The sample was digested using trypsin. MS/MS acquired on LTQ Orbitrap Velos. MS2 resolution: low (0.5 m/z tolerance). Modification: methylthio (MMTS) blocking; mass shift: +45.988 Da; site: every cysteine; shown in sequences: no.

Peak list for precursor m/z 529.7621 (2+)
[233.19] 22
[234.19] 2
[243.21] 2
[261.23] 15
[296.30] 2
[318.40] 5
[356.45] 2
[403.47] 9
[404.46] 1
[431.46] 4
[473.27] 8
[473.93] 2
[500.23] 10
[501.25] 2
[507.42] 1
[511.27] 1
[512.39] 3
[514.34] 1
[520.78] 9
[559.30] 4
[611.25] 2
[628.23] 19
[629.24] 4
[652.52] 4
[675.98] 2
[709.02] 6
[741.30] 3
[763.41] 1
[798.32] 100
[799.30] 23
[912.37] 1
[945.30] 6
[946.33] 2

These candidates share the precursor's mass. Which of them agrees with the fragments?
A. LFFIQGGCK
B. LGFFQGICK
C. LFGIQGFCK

Best fit: C
Matching b and y ions: 7 for A, 8 for B and 13 for C.

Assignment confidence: very strong, 99%
Annotation: {"500.23": "y4", "628.23": "y5 +Q", "741.30": "y6 +I", "798.32": "y7 +G", "945.30": "y8 +F", "473.27": "y8^2", "261.23": "b2 +LF", "318.40": "b3 +G", "431.46": "b4 +I", "559.30": "b5 +Q", "763.41": "b7 +GF", "912.37": "b8 +C", "611.25": "y5-17", "243.21": "b2-18", "233.19": "a2", "520.78": "p-18^2", "501.25": "y4 isotope", "629.24": "y5 isotope", "799.30": "y7 isotope", "946.33": "y8 isotope"}